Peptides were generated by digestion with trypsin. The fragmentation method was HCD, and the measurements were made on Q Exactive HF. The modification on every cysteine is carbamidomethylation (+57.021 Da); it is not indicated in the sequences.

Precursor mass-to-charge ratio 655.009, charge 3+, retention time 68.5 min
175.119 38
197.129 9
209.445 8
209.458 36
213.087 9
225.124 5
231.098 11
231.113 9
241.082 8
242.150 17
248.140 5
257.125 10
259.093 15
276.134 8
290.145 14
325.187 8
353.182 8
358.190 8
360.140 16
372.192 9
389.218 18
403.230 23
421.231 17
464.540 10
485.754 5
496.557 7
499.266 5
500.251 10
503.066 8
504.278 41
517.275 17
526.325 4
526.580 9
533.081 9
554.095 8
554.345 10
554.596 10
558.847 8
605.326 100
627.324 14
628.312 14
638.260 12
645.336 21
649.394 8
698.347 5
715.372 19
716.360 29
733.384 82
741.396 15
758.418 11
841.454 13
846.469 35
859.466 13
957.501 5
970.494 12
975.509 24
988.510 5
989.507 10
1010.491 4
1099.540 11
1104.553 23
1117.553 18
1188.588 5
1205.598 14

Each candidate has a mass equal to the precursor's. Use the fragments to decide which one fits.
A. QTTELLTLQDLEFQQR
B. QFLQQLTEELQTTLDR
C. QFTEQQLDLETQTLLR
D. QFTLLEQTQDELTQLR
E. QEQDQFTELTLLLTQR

B, sequence QFLQQLTEELQTTLDR.

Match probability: 99%
Ion assignments: 175.119 (y1) | 213.087 (int. TE-H2O) | 231.098 (int. TE) | 241.082 (int. EE-H2O) | 242.150 (int. LQ) | 248.140 (a2) | 257.125 (int. QQ) | 259.093 (int. EE) | 276.134 (b2) | 290.145 (y2) | 358.190 (y6-H2O++) | 360.140 (int. TEE) | 372.192 (b3-NH3) | 389.218 (b3) | 403.230 (y3) | 499.266 (b4-H2O) | 500.251 (b4-NH3) | 504.278 (y4) | 517.275 (b4) | 605.326 (y5) | 627.324 (b5-H2O) | 628.312 (b5-NH3) | 645.336 (b5) | 715.372 (y6-H2O) | 716.360 (y6-NH3) | 733.384 (y6) | 741.396 (b6-NH3) | 758.418 (b6) | 841.454 (b7-H2O) | 846.469 (y7) | 859.466 (b7) | 957.501 (y8-H2O) | 970.494 (b8-H2O) | 975.509 (y8) | 988.510 (b8) | 1099.540 (b9-H2O) | 1104.553 (y9) | 1117.553 (b9) | 1205.598 (y10)